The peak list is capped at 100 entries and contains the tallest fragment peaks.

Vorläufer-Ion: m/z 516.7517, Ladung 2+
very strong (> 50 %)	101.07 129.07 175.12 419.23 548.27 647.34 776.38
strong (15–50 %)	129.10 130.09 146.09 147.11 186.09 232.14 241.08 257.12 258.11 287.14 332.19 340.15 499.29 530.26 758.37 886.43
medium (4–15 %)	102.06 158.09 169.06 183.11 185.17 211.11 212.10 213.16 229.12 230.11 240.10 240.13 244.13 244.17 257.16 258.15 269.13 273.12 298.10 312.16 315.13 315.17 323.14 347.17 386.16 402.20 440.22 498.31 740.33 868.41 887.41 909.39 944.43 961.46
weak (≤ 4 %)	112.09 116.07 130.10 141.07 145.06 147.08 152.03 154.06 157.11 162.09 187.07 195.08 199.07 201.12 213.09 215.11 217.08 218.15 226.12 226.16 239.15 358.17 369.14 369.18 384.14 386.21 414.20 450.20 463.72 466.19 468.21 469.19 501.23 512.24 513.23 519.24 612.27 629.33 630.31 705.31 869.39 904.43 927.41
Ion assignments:
101.07  a2
102.06  imm. E
129.07  b2
129.10  y1-H2O
130.09  y1-NH3
145.06  internal-SG
147.11  y1
158.09  internal-GQ-CO
186.09  internal-GQ
199.07  internal-ES-H2O
201.12  internal-EV-CO
211.11  internal-EV-H2O
217.08  internal-ES
229.12  internal-EV
230.11  internal-QE-CO
240.10  b3-NH3
257.12  b3
257.16  y2-H2O
258.11  internal-QE
258.15  y2-NH3
273.12  internal-SGQ
315.13  internal-GQE
315.17  y3-NH3
332.19  y3
358.17  a4
369.14  b4-NH3
386.16  b4
414.20  internal-GQEV
419.23  y4
468.21  b5-NH3
530.26  y5-H2O
548.27  y5
629.33  y6-H2O
630.31  y6-NH3
647.34  y6
740.33  b8-H2O
758.37  y7-H2O
776.38  y7
886.43  y8-H2O
887.41  y8-NH3
904.43  y8
944.43  y9-NH3
961.46  y9
Sequence: AGQEVESGQK, 0.99
Mods: none; Formula: C41H69N13O18; Theoretical neutral mass: 1031.4884 Da; Precursor error: +0.5 ppm; Bonds covered: 8 of 9; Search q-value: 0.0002; Species: Homo sapiens

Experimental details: Material from Homo sapiens was analysed. Recorded for this sample: strain: HCT116 RAD21-mAID-mClover OsTIR1; material: chromatin-bound protein immunoprecipitate. Proteins were digested with trypsin. The peptides were measured on Q Exactive. Processing: isotope clusters collapsed and converted to charge 1; other peaks left as measured.